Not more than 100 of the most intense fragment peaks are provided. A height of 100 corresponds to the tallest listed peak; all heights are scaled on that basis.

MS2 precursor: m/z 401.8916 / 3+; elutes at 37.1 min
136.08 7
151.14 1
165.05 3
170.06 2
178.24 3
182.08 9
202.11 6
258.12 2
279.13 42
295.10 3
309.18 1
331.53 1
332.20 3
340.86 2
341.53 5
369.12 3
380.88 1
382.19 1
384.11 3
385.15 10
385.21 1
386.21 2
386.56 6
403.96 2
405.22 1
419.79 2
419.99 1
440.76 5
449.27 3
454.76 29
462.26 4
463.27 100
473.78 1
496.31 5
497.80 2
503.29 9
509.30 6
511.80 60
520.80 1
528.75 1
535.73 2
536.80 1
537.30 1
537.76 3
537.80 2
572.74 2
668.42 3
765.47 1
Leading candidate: WAKGIRNVPY
Reliability: 99%
PTMs: none; Chemical formula: C57H86N16O13; Calculated monoisotopic mass: 1202.6560 Da; Matched intensity: 74%; Backbone bonds with an ion: 5 of 9; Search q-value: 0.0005; Protein's organism: Homo sapiens; Order taken from the database: G4-V8
Assignments:
* 463.27 = b8++
* 511.80 = b9++
* 279.13 = y2
* 454.76 = b8-NH3++
* 182.08 = y1
* 503.29 = b9-NH3++
* 136.08 = Imm-Y
* 509.30 = y9++
* 258.12 = b2
* 386.21 = b3
* 405.22 = b7-NH3++
* 473.78 = y8++

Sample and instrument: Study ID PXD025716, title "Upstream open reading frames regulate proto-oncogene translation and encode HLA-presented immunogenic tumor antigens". Sample source (organism): Homo sapiens. Sample conditions: material: CD34-enriched hematopoietic progenitor cells from mobilized blood; clinical group: benign (no hematological malignancy); extract: HLA class I peptides (W6/32 immunoaffinity); method: nano-LC-MS/MS, Orbitrap Fusion Lumos, CID, positive. Protease: none. Peptide fragmentation: CID.